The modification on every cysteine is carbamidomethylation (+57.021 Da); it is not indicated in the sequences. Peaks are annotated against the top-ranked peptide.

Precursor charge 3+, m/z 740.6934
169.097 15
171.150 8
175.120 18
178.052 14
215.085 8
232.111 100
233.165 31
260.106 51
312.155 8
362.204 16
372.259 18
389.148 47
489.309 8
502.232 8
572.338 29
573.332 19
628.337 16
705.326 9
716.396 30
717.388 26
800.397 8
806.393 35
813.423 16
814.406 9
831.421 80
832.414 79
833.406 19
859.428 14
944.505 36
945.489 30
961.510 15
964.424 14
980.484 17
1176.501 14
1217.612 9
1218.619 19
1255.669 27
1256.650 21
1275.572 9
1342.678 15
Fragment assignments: 362.20 y3 | 572.34 y5 | 716.40 y7 | 831.42 y8 | 944.51 y9 | 1255.67 y12 | 628.34 y12++ | 1342.68 y13 | 859.43 y16++ | 980.48 y18++ | 260.11 b2 | 389.15 b3 | 502.23 b4 | 964.42 b8 | 1176.50 b10 | 1275.57 b11 | 232.11 a2 | 312.16 int(PDV)
Best candidate: CVEISCKSPDVIN(+0.98)GSPISQK via the M+1 peak 90%
Matched intensity: 55%; Bond coverage: 11 of 19; From protein: Complement factor H (CFH, P08603); Species: Homo sapiens; Measured neutral mass: 2219.058 Da (M+1 peak)

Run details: The sample is from Homo sapiens. Recorded for this sample: material: depleted plasma; treatment: adalimumab; clinical group: axial spondyloarthritis, non-responder. The enzyme used for digestion was trypsin. Run on Q Exactive HF.